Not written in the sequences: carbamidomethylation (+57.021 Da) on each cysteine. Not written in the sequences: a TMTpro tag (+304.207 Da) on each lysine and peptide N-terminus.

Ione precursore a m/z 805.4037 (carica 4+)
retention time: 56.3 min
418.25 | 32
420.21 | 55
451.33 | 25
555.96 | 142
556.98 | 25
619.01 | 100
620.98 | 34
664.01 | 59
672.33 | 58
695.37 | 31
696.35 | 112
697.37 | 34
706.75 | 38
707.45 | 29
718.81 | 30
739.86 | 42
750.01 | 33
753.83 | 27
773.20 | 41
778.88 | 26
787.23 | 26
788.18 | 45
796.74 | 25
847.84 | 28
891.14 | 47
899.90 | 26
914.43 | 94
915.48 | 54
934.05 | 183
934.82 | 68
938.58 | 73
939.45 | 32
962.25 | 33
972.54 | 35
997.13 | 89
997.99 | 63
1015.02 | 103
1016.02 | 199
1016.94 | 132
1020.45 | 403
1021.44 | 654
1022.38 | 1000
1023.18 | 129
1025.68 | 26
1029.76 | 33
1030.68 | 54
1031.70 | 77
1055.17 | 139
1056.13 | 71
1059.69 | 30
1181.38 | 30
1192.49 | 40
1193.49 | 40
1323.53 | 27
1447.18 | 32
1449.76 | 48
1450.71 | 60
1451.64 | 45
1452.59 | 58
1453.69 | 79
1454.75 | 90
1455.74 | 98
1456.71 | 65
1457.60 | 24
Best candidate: DFQYNEEEMKADKEEMNR, 0.99
Molecular formula: C119[13C]21H219N29[15N]6O46S2; Calculated monoisotopic mass: 3217.5841 Da; Precursor error: +0.5 ppm; Explained intensity: 10%; Protein match: V-type proton ATPase subunit C 1 (ATP6V1C1, P21283); Measured neutral mass: 3217.586 Da; Stretches of unproven order: D1-Q3, E7-D12, K13-R18
Peaks accounted for: y6(2+) at 555.96; b3 at 695.37; y17(3+) or b15(3+) at 934.05; b5 at 972.54; b12(2+) at 1055.17; y12(2+) at 1059.69; y14(2+) at 1181.38

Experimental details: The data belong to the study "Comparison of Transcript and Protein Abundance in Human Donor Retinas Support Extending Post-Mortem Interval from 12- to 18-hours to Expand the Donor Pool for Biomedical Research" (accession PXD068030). The specimen is from Homo sapiens. The sample: material: retina (macular punch inferior to fovea); mixed in multiplex: post-mortem interval 12 h and 18 h, 7 donors; fraction: high pH fraction 22% acetonitrile. Enzymatic digestion was performed using trypsin. Fragment spectra were generated by CID and measured on Orbitrap Eclipse. Low-resolution MS/MS; allow 0.5 m/z on fragment masses.